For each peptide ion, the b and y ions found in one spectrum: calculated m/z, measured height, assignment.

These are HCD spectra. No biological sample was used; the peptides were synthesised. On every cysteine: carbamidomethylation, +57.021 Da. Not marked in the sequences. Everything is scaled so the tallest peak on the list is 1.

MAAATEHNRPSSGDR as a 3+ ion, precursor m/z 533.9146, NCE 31
734.848/0.67 y14^2+
699.329/1.00 y13^2+
663.811/0.41 y12^2+
655.799/0.02 b13^2+
628.292/0.38 y11^2+
618.284/0.06 y6
577.768/0.12 y10^2+
513.247/0.15 y9^2+
444.718/0.05 y8^2+
387.696/0.01 y7^2+
274.122/0.12 b3
203.085/0.20 b2
175.119/0.12 y1

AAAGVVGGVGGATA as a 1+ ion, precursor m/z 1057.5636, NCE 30
968.516/0.06 b13
867.468/0.13 b12
796.431/0.17 b11
739.410/0.10 b10
688.362/0.21 y9
682.388/0.34 b9
589.294/0.35 y8
583.320/0.69 b8
532.273/0.11 y7
526.298/0.14 b7
475.251/0.08 y6
469.277/0.43 b6
376.183/0.11 y5
370.208/1.00 b5
271.140/0.29 b4
214.119/0.08 b3
191.103/0.05 y2
143.081/0.03 b2

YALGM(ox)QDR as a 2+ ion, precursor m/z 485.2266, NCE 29
806.383/0.33 y7
735.345/0.89 y6
622.261/1.00 y5
565.240/0.13 y4
418.204/0.10 y3
403.695/0.06 y7^2+
368.176/0.43 y6^2+
348.192/0.03 b3
311.634/0.04 y5^2+
290.146/0.03 y2
283.124/0.04 y4^2+
235.108/0.77 b2
175.119/0.11 y1

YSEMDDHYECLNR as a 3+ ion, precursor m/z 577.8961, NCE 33
1352.536/0.03 y10
1221.495/0.11 y9
1106.468/0.07 y8
991.441/0.18 y7
878.299/0.05 b7
854.383/0.60 y6
784.809/1.00 y12^2+
741.293/0.39 y11^2+
691.319/0.47 y5
676.772/0.56 y10^2+
611.251/0.31 y9^2+
562.277/0.28 y4
553.738/0.26 y8^2+
496.224/0.41 y7^2+
402.246/0.09 y3
380.145/0.03 b3
289.162/0.12 y2
251.103/0.23 b2
175.119/0.16 y1

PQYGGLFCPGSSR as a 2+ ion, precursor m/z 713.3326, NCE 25
1328.605/0.05 y12
1200.547/1.00 y11
1037.483/0.45 y10
980.462/0.15 y9
923.408/0.14 b8
810.356/0.28 y7
763.377/0.08 b7
664.806/0.10 y12^2+
663.288/0.22 y6
616.309/0.11 b6
600.777/0.04 y11^2+
503.257/0.27 y5
446.203/0.05 b4
406.204/0.01 y4
389.182/0.20 b3
262.151/0.02 y2
226.119/0.67 b2
175.119/0.02 y1

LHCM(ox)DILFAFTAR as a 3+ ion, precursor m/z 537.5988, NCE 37
1046.480/0.04 b8
899.411/0.20 b7
825.462/0.32 y7
786.327/0.48 b6
712.378/1.00 y6
673.243/0.72 b5
565.309/0.91 y5
558.216/0.08 b4
494.272/0.69 y4
411.181/0.13 b3
393.667/0.02 b6^2+
347.204/0.23 y3
337.125/0.20 b5^2+
279.612/0.03 b4^2+
251.150/0.22 b2
247.640/0.02 y4^2+
246.156/0.08 y2
175.119/0.37 y1

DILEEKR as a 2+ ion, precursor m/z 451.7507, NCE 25
674.383/0.91 y5
600.288/0.02 b5
561.299/0.51 y4
471.245/0.04 b4
432.257/0.20 y3
394.237/0.30 y6^2+
342.202/0.10 b3
337.695/1.00 y5^2+
303.214/0.21 y2
281.153/0.01 y4^2+
229.118/0.60 b2
175.119/0.08 y1

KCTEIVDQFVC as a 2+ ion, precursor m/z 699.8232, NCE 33
1220.598/0.03 b10
1121.530/0.09 b9
974.461/0.15 b8
846.403/0.07 b7
731.376/0.16 b6
632.307/0.13 b5
561.268/0.02 b9^2+
519.223/0.04 b4
425.185/0.01 y3
423.705/0.04 b7^2+
366.191/0.02 b6^2+
289.133/0.02 b2
278.117/0.21 y2
179.048/1.00 y1

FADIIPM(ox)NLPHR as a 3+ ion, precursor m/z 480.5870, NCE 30
993.530/0.04 y8
880.446/0.59 y7
783.393/0.06 y6
636.358/0.14 y5
560.308/0.04 b5
522.315/0.05 y4
497.269/0.15 y8^2+
447.224/0.08 b4
440.727/1.00 y7^2+
409.231/0.48 y3
392.200/0.04 y6^2+
334.140/0.21 b3
312.178/0.02 y2
219.113/0.20 b2
205.119/0.02 y3^2+
175.119/0.08 y1

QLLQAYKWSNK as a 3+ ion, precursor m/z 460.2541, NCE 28
1024.521/0.04 y8
896.462/0.30 y7
825.425/0.19 y6
662.362/0.36 y5
625.848/0.15 y10^2+
616.825/0.10 b10^2+
569.306/1.00 y9^2+
559.803/0.01 b9^2+
554.330/0.03 b5
534.267/0.77 y4
512.764/0.69 y8^2+
448.735/0.88 y7^2+
413.216/0.22 y6^2+
355.234/0.11 b3
348.188/0.26 y3
331.685/0.18 y5^2+
267.637/0.03 y4^2+
261.156/0.12 y2
242.150/0.37 b2
147.113/0.22 y1

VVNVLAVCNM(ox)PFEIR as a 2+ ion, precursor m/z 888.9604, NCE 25
1578.777/0.04 y13
1464.734/0.05 y12
1365.665/0.63 y11
1252.581/1.00 y10
1181.544/0.64 y9
1116.554/0.11 b10
1082.476/0.79 y8
969.519/0.05 b9
922.445/0.23 y7
808.402/0.06 y6
789.892/0.04 y13^2+
695.445/0.13 b7
683.336/0.06 y11^2+
661.367/0.42 y5
596.377/0.39 b6
525.340/0.17 b5
417.246/0.09 y3
412.255/0.41 b4
313.187/0.53 b3
288.203/0.17 y2
199.144/0.05 b2
175.119/0.16 y1